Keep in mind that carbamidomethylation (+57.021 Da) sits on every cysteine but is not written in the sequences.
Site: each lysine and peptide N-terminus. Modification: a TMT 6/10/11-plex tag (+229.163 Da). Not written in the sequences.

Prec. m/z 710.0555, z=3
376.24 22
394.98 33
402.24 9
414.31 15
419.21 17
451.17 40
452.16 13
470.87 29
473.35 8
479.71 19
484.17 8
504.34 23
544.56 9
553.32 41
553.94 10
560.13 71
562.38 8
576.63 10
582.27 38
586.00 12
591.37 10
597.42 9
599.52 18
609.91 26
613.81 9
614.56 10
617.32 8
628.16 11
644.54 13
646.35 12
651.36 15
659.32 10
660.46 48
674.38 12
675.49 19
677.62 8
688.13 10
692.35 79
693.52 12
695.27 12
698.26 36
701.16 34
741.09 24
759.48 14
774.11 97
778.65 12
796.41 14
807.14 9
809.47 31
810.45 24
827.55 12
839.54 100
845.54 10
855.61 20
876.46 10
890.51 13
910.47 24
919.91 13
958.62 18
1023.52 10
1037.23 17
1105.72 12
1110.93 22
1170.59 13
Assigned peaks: 402.24 (y3-NH3+) | 419.21 (y3+) | 553.32 (b8++) | 582.27 (y4+) | 586.00 (y9++) | 609.91 (b9++) | 644.54 (b4+) | 660.46 (b10++) | 695.27 (y5+) | 774.11 (b12++) | 809.47 (y6+) | 827.55 (b6-H2O+) | 845.54 (b6+) | 855.61 (b13++) | 910.47 (y7+) | 958.62 (b7+) | 1023.52 (y8+) | 1105.72 (b8+) | 1170.59 (y9+)
Shortlist:
#1 STLINSLFLTNLYEDR - 99%
PTMs: only the fixed ones
Formula: C93[13C]4H155N22[15N]O30
Theoretical neutral mass: 2127.1415 Da
Precursor error: +1.5 ppm
Intensity explained: 34%
From protein: Septin-1 (SEPTIN1, Q8WYJ6)
Residues: 44-59
Residues the ladder does not order: S1-I4, N5-S6, E14-R16

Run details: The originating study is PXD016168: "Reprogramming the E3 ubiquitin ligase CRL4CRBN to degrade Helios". Material from Homo sapiens was analysed. Sample conditions: run type: fraction series; strain: Jurkat; material: cells; health: T-cell acute lymphoblastic leukemia cell line; time: 4 hours; tmt channels: vehicle (DMSO) x3, ALV1 1 µM, ALV2 1 µM; fraction: 7. Enzymatic digestion was performed using trypsin. The spectra come from Orbitrap Fusion Lumos, and fragmentation was by CID. Fragments were measured at unit resolution, so match them within 0.5 m/z.